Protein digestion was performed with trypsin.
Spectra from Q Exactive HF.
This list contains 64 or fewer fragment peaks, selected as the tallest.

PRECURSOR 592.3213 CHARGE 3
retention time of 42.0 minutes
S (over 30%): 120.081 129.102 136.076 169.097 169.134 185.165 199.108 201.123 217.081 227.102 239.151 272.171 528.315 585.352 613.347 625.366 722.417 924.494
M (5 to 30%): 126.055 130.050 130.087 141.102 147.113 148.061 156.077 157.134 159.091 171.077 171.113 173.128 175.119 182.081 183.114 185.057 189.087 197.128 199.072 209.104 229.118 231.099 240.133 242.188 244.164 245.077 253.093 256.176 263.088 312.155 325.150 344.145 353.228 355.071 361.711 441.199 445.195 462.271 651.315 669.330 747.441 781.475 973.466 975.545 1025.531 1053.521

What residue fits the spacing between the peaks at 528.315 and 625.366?
The peaks are 97.051 apart, matching proline (P) with residue mass 97.053.

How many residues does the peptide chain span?
It contains 16 residues.

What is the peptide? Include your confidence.
VRPPYPVDEPPPAVNK (0.99)

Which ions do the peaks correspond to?
y1-H2O (129.102), y1-NH3 (130.087), imm(Y) (136.076), y1 (147.113), b2-NH3 (239.151), b2 (256.176), int. PVD (312.155), int. VDE (344.145), b3 (353.228), y7²⁺ (361.711), int. PVDE (441.199), int. PPPAV (462.271), y5 (528.315), a5 (585.352), b5 (613.347), y6 (625.366), y7 (722.417), b8 (924.494), b9 (1053.521)